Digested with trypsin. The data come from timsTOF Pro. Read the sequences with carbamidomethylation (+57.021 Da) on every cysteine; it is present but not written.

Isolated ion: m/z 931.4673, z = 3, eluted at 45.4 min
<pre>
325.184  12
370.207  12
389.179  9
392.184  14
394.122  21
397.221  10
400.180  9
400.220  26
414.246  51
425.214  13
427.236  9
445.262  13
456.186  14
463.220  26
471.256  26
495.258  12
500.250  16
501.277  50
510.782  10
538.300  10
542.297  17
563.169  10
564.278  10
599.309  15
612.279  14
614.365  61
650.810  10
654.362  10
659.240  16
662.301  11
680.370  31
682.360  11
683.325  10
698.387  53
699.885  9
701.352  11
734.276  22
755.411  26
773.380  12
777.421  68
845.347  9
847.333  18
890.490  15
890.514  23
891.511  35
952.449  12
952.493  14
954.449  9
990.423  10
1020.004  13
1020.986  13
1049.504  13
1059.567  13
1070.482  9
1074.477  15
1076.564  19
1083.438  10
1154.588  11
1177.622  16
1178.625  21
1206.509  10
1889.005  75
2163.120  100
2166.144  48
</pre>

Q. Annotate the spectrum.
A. 392.184: internal YDL | 394.122: internal DYD | 397.221: y4-NH3 | 400.220: b4 | 414.246: y4 | 456.186: internal GPWD | 463.220: internal YDLA | 471.256: b5 | 501.277: y5 | 542.297: b6 | 599.309: b7 | 614.365: y6 | 680.370: b8-H2O | 698.387: b8 | 755.411: b9 | 777.421: y7 | 890.514: y8 | 1059.567: y10-NH3 | 1076.564: y10 | 1177.622: y11 | 1178.625: y11 13C

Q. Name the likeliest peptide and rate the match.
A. VTQAAAGVGPWDYDLATGELYLSPAAR, probability 0.99

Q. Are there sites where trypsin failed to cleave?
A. None were missed.